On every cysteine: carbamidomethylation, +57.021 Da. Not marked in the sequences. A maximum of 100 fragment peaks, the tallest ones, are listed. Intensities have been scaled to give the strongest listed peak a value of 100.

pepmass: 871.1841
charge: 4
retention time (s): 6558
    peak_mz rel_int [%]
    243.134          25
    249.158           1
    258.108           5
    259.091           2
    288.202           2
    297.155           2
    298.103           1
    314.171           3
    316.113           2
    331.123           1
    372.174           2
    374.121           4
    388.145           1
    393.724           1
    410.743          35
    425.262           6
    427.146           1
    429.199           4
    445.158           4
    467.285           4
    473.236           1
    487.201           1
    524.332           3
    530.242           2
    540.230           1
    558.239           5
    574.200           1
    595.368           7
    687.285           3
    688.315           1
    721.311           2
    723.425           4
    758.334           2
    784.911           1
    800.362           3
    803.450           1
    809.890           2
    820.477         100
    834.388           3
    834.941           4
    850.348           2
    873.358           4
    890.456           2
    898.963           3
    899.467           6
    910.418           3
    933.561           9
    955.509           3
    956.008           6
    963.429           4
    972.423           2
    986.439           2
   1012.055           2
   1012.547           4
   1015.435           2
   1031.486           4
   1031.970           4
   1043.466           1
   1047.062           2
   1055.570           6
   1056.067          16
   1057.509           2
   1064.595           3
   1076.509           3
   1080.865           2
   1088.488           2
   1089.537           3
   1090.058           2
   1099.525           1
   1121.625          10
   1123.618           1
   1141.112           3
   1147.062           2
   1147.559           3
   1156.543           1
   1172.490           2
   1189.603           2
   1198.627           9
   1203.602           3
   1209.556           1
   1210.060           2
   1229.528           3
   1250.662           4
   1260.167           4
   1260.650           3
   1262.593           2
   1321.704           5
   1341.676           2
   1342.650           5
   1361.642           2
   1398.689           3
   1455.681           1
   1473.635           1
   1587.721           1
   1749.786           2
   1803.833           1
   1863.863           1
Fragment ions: b2 243.134, AEG internal 258.108, EE internal 259.091, y2 288.202, PQA internal 297.155, EAD-H2O internal 298.103, b3 314.171, EAD internal 316.113, EEL internal 372.174, DEE internal 374.121, y7(2+) 410.743, y3 425.262, b4 429.199, EADE internal 445.158, y8(2+) 467.285, DEEL internal 487.201, y4 524.332, a5 530.242, b5-H2O 540.230, b5 558.239, y5 595.368, b6 687.285, y6 723.425, b7 800.362, y7-NH3 803.450, y7 820.477, y8 933.561, b8 963.429, b17(2+) 1031.486, y9 1064.595, b9 1076.509, y19(2+) 1089.537, y10 1121.625, y20(2+) 1147.062, y20(2+) isotope 1147.559, b10 1189.603, y21(2+) 1203.602, b21(2+) 1209.556, b21(2+) isotope 1210.060, y11 1250.662, y22(2+) 1260.167, y12 1321.704, y23(2+) 1341.676, b15 1803.833
Best match: IEADEELYLIDVREDEEVAEGMIPQAVHIR, probability 99%
Mods: none
Monoisotopic mass: 3480.7083 Da
Explained intensity: 68%
Bond coverage: 23 of 29
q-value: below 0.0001
From protein: Putative sulfurtransferase YtwF (ytwF, O32072)
Taxon: Bacillus subtilis
Neutral mass: 3480.707 Da

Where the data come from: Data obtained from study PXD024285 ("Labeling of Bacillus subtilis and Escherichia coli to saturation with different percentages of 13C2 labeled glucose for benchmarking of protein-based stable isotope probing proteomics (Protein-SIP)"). Species listed for the study: Escherichia coli and Bacillus subtilis subsp. subtilis 6051-HGW. The sample: strain: ATCC 6051; material: cells; medium: Bacillus minimal medium with glucose; treatment: glucose-2-13C labeling; dose: 0% 13C2 glucose (natural abundance). Peptides were generated by digestion with trypsin. Mass spectrometer: Q Exactive Plus. Fragmentation method: HCD.